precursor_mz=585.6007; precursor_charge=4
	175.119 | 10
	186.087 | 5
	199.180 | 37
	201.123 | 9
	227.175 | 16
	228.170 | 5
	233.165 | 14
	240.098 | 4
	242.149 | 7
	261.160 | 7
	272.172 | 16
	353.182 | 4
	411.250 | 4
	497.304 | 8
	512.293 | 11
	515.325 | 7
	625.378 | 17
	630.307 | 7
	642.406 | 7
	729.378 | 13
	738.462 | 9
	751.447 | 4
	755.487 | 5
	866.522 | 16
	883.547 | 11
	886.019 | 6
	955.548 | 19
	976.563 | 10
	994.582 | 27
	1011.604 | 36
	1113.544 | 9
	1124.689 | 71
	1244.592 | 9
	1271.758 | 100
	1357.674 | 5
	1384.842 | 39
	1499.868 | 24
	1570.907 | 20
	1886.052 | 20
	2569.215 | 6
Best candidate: IIVKDSIADIFLQQILTRPR [99%]
Elemental formula: C107H183N29O29
Theoretical neutral mass: 2338.3737 Da
Cleavages seen: 14 of 19
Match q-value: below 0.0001
Source protein: Isocitrate dehydrogenase [NADP] (icd, A0A0B6AZU0)
Species: Priestia megaterium
Measured neutral mass: 2338.374 Da
Order not shown by the fragments: V3-K4, S6-I7, L16-R18
Fragment assignments: y_1 175.119 | a_2 199.180 | int. SI 201.123 | b_2 227.175 | int. VK 228.170 | int. IF-CO 233.165 | int. LQ 242.149 | int. IF 261.160 | y_2 272.172 | y_3-NH3 411.250 | y_8-H2O(2+) 497.304 | y_4-NH3 512.293 | y_5-NH3 625.378 | y_5 642.406 | y_6-NH3 738.462 | y_6 755.487 | y_7-NH3 866.522 | y_7 883.547 | y_15(2+) 886.019 | b_9 955.548 | y_8-NH3 994.582 | y_8 1011.604 | y_9 1124.689 | y_10 1271.758 | y_11 1384.842 | y_12 1499.868 | y_13 1570.907 | y_16 1886.052

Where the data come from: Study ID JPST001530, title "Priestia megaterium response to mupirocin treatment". Sample: Priestia megaterium NBRC 15308 = ATCC 14581. Sample conditions: strain: NBRC 15308 (ATCC 14581). Digestion protease: trypsin. Note that the instrument was Q Exactive.